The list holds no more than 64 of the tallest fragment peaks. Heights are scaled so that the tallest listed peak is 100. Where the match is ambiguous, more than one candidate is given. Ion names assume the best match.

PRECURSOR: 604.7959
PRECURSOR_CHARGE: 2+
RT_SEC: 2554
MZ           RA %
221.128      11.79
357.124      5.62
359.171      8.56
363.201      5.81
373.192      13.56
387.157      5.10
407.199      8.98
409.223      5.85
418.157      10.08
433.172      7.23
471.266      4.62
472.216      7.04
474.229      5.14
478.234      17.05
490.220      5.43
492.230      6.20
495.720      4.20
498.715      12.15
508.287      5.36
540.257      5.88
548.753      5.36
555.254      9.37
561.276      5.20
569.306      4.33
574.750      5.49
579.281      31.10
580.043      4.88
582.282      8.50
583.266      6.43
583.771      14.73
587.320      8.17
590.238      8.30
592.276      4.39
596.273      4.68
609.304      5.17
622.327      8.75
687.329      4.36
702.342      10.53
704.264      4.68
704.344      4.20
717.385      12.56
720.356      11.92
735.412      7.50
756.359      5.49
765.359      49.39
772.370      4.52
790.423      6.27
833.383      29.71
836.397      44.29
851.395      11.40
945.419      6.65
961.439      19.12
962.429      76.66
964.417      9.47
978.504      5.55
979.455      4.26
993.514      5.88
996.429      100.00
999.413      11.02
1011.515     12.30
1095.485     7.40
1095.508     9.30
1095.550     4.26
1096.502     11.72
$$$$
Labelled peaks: 407.20 y3 +MEK, 478.23 y4 +A, 579.28 y5 +T, 765.36 y6 +W, 836.40 y7 +A, 996.43 y8 +C[+57.0215], 498.72 y8²⁺, 1095.49 y9 +V, 373.19 b3 +IVC[+57.0215], 561.28 y5-H2O, 596.27 precursor-NH3²⁺, 359.17 internal AWT, 418.16 internal C[+57.0215]AW
Top hit: IVC[+57.0215]AWTAMEK [0.99]
Molecular formula: C53H85N13O15S2
Calculated mass: 1207.5730 Da
Precursor error: +3.6 ppm
Intensity explained: 40%
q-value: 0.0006
Measured neutral mass: 1207.577 Da
Order not shown by the fragments: M8-K10

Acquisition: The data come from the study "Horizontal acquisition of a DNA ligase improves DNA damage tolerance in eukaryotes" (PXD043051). Taxon: Adineta vaga. The sample: material: whole animal soluble protein extract. Proteolysis was carried out with trypsin. Acquisition was done on timsTOF Pro.